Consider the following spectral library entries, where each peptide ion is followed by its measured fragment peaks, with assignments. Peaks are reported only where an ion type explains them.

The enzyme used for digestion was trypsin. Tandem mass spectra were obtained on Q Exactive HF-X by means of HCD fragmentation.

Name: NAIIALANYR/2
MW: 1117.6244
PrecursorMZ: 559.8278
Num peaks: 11
136.078 100 imm. Y
158.095 18 a2
175.121 14 y1
186.090 25 b2
271.181 5 a3
299.176 31 b3
523.269 11 y4
636.354 9 y5
707.391 36 y6
820.478 44 y7
933.565 10 y8
Certainty: high, 99%